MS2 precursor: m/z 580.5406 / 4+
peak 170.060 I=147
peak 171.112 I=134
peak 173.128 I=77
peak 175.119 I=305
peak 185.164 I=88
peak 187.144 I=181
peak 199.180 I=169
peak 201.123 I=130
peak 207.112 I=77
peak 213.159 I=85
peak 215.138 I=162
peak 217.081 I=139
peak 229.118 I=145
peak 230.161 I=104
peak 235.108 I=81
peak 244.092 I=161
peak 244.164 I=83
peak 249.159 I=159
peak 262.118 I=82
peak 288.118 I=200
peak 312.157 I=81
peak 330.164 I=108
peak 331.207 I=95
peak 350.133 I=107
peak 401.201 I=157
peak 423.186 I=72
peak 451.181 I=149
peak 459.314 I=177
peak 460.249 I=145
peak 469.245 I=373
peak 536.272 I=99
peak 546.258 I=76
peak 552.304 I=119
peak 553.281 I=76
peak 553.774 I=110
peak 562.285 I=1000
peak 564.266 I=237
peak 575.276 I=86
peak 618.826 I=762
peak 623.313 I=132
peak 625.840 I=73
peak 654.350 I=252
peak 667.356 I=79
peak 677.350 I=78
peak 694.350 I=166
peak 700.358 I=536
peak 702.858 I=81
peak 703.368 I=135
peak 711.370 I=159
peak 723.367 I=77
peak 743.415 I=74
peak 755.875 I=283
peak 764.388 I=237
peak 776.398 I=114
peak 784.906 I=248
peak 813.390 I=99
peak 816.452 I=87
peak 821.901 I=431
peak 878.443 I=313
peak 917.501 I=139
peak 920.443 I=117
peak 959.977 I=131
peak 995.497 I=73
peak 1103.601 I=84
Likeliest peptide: ITDAYLDQYLWYEADKRR (99%)
Calculated monoisotopic mass: 2318.1331 Da | Precursor error: +0.1 ppm | Backbone bonds with an ion: 12 of 17 | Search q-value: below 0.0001 | Measured neutral mass: 2318.133 Da
Explained peaks: y1 = 175.119 | y3 = 459.314 | y3^2 = 230.161 | y7^2 = 469.245 | y8^2 = 562.285 | y9^2 = 618.826 | y10^2 = 700.358 | y11^2 = 764.388 | y12^2 = 821.901 | y13^2 = 878.443 | y14^2 = 959.977 | y15^2 = 995.497 | b2 = 215.138 | b3 = 330.164 | b4 = 401.201 | b5 = 564.266 | b6 = 677.350 | b8 = 920.443 | y8-H2O^2 = 553.281 | y8-NH3^2 = 553.774 | y11-NH3^2 = 755.875 | y12-NH3^2 = 813.390 | b3-H2O = 312.157 | b5-H2O = 546.258 | a2 = 187.144 | a5 = 536.272 | internal LD-CO = 201.123 | internal AY-CO = 207.112 | internal TD = 217.081 | internal LD = 229.118 | internal AY = 235.108 | internal DQ = 244.092 | internal TDA = 288.118 | internal DAY = 350.133 | internal TDAY = 451.181
Further peaks fit a co-eluting peptide: GIFNGFSVTLKEDGVR, charge 3, m/z 580.31; its peaks: b2 = 171.112 | y3 = 331.207 | y5 = 575.276 | y6 = 703.368 | y7 = 816.452 | y8 = 917.501 | y10 = 1103.601

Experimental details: The study covers Homo sapiens and Mus musculus. Proteins were subjected to digestion with trypsin. Instrument used: Q Exactive.